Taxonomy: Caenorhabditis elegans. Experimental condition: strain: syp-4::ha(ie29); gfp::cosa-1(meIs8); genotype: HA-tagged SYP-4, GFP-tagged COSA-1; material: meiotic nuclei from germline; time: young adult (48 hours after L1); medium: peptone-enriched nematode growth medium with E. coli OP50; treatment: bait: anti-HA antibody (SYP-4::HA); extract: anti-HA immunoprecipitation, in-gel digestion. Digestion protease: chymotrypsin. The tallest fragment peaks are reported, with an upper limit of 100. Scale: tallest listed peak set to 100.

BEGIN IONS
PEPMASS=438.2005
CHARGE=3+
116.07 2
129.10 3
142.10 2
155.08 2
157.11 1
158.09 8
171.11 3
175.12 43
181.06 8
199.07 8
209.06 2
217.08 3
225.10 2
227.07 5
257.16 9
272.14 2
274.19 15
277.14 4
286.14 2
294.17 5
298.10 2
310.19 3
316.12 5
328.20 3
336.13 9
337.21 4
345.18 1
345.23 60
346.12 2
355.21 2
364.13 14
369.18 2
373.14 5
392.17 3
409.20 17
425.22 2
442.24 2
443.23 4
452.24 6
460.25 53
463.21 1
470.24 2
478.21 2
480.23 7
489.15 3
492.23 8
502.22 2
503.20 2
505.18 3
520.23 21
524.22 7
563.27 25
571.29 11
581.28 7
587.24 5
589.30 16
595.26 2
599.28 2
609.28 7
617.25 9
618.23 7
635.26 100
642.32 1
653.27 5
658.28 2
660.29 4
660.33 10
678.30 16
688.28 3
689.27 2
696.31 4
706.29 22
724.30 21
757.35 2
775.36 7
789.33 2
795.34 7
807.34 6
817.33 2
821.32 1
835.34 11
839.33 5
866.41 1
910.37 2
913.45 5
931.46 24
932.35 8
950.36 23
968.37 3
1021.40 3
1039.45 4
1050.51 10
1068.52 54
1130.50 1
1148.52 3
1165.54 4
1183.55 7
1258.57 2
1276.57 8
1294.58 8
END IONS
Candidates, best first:
#1 EDHRDAEDAVR (firm)
PTMs: none; Chemical formula: C51H81N19O22; Calculated monoisotopic mass: 1311.5804 Da; Precursor error: -0.5 ppm; Backbone bonds with an ion: 10 of 10; Source protein: Probable splicing factor, arginine/serine-rich 3 (rsp-3, Q9NEW6); Residues whose order the peaks leave open: none
Fragment matches:
635.26 b5-H2O+
345.23 y3+
1068.52 y9+
460.25 y4+
175.12 y1+
931.46 y8+
950.36 b8-H2O+
706.29 b6-H2O+
520.23 b4-H2O+
724.30 b6+
409.20 internal DHR
589.30 y5+
274.19 y2+
364.13 b3-H2O+
571.29 y5-H2O+
835.34 b7-H2O+
660.33 y6+
1050.51 y9-H2O+
257.16 y2-NH3+
158.09 y1-NH3+
775.36 y7+
1183.55 y10+
480.23 internal HRDA
524.22 internal DHRD
913.45 y8-H2O+
227.07 b2-H2O+
653.27 b5+
316.12 internal DAE
294.17 internal HR
443.23 y4-NH3+
696.31 a6+
1165.54 y10-H2O+
328.20 y3-NH3+
217.08 a2+
968.37 b8+
171.11 internal AV
1021.40 b9-H2O+
272.14 internal RD
442.24 y4-H2O+
757.35 y7-H2O+
298.10 internal DAE-H2O
286.14 internal DAV
157.11 y1-H2O+
642.32 y6-H2O+